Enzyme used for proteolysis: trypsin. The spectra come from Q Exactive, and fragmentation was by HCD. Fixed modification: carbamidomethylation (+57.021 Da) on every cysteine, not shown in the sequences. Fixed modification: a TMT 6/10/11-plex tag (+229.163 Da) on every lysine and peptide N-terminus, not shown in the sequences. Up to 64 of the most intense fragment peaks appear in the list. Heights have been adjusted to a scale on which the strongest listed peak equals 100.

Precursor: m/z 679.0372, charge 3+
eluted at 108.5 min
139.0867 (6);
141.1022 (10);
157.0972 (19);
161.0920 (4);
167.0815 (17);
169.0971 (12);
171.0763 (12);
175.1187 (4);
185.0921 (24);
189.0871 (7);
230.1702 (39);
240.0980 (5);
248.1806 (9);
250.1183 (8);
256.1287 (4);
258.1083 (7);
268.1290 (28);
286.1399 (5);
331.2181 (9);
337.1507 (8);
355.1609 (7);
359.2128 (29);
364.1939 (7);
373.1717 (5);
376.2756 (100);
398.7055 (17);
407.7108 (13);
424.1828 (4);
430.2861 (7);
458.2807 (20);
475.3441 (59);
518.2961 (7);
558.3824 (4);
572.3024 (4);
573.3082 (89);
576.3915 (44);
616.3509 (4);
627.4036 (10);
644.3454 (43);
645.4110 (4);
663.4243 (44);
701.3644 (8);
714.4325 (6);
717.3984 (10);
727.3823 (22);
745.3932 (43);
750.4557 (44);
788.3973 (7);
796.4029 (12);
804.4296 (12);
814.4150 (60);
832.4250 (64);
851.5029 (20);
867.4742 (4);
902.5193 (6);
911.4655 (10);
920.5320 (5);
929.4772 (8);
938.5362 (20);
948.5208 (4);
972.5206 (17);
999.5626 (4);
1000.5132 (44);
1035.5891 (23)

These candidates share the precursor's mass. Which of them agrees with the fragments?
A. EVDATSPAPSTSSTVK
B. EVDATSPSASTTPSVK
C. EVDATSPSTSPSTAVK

Option A. Count the b and y ions that match: 17 for A, 9 for B and 9 for C.

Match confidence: high, 99%
Peaks accounted for: 141.1022 -> int PA-CO | 157.0972 -> int SP-CO | 161.0920 -> int TS-CO | 167.0815 -> int SP-H2O | 169.0971 -> int PA | 171.0763 -> int TS-H2O | 185.0921 -> int SP | 189.0871 -> int TS | 230.1702 -> cleaved tag | 256.1287 -> int SPA | 286.1399 -> int VDA | 331.2181 -> a1+ | 359.2128 -> b1+ | 373.1717 -> int PSTS | 376.2756 -> y1+ | 430.2861 -> a2+ | 458.2807 -> b2+ | 475.3441 -> y2+ | 518.2961 -> y8++ | 558.3824 -> y3-H2O+ | 573.3082 -> b3+ | 576.3915 -> y3+ | 616.3509 -> a4+ | 644.3454 -> b4+ | 645.4110 -> y4-H2O+ | 663.4243 -> y4+ | 717.3984 -> a5+ | 727.3823 -> b5-H2O+ | 745.3932 -> b5+ | 750.4557 -> y5+ | 804.4296 -> a6+ | 814.4150 -> b6-H2O+ | 832.4250 -> b6+ | 851.5029 -> y6+ | 911.4655 -> b7-H2O+ | 920.5320 -> y7-H2O+ | 929.4772 -> b7+ | 938.5362 -> y7+ | 972.5206 -> a8+ | 1000.5132 -> b8+ | 1035.5891 -> y8+